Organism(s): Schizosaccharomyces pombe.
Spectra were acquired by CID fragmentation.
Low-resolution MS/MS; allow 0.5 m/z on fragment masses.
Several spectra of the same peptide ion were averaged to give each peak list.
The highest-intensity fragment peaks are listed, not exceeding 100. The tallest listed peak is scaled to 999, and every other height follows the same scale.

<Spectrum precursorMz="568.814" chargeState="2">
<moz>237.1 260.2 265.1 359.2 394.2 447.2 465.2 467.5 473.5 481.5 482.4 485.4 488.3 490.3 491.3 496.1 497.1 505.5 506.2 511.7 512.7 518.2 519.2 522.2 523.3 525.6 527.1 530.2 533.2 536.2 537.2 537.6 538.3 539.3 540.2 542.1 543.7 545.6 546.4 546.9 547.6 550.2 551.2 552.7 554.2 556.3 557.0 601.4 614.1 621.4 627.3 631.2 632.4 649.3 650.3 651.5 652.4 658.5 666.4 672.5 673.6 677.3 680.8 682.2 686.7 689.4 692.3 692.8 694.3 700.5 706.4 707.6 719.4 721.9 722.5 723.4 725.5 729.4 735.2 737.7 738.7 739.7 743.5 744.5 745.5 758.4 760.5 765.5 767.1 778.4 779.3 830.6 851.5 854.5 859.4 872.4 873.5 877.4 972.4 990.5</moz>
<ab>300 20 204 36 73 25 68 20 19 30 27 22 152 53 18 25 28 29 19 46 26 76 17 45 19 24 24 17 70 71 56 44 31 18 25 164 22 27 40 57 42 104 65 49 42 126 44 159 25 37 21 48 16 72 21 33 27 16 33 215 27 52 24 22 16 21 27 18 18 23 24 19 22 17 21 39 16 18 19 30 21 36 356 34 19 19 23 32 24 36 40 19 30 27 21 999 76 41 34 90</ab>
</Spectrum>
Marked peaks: 260.2 y2+; 359.2 y3+; 488.3 y4+; 601.4 y5+; 672.5 y6+; 743.5 y7+; 872.4 y8+; 265.1 b2+; 394.2 b3+; 465.2 b4+; 536.2 b5+; 649.3 b6+; 778.4 b7+; 877.4 b8+; 990.5 b9+; 854.5 y8-H2O+; 447.2 b4-H2O+; 859.4 b8-H2O+; 237.1 a2+; 650.3 b6+ 13C; 673.6 y6+ 13C; 744.5 y7+ 13C; 873.5 y8+ 13C
First choice: TYEAALEVIK
How sure: 99%
PTMs: none
Share of listed intensity explained: 54%
Cleavages seen: 8 of 9
From protein: Probable 26S proteasome regulatory subunit rpn6 (rpn6, Q9P7S2)
Protein positions: 394-403
Taxon: Schizosaccharomyces pombe
Residues whose order the peaks leave open: T1-Y2